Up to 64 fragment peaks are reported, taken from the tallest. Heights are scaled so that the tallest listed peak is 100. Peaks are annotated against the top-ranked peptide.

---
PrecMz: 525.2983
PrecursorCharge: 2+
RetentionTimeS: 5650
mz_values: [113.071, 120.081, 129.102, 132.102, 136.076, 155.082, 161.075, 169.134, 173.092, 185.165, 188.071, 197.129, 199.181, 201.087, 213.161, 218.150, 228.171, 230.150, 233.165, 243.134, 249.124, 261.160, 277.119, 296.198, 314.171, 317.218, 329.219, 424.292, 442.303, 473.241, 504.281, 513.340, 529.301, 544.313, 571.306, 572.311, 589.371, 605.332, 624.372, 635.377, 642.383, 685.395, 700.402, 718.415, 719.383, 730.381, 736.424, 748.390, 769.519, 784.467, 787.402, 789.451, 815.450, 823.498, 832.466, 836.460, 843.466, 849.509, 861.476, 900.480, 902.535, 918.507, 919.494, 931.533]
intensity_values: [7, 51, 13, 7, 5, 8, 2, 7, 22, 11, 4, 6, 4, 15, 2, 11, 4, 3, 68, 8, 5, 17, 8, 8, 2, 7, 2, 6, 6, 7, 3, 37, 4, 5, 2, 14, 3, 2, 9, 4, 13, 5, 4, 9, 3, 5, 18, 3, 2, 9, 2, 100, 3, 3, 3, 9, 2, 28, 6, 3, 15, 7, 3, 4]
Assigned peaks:
120.081 → immonium F
132.102 → y1
173.092 → a2
201.087 → b2
228.171 → internal KV
230.150 → internal TK
243.134 → y2-18
249.124 → internal FE-28
277.119 → internal FE
314.171 → b3
329.219 → internal TKV
442.303 → internal LTKV
504.281 → internal KVFE
624.372 → b6-18
635.377 → y5
642.383 → b6
718.415 → y6-18
736.424 → y6
789.451 → b7
849.509 → y7
900.480 → b8-18
Candidates, best first:
#1 AELTKVFEI - 99%
PTMs: none
Mass error: +1.5 ppm
Share of listed intensity explained: 48%
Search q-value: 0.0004

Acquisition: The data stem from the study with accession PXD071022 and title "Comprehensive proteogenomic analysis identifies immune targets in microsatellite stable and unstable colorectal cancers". Species of origin: Homo sapiens. Experimental condition: material: primary tumor tissue (colon); clinical group: colorectal signet ring cell carcinoma; extract: HLA class I peptides (W6/32 immunoprecipitation). The peptides were analyzed without enzymatic digestion. The experiment used Orbitrap Ascend as its mass spectrometer.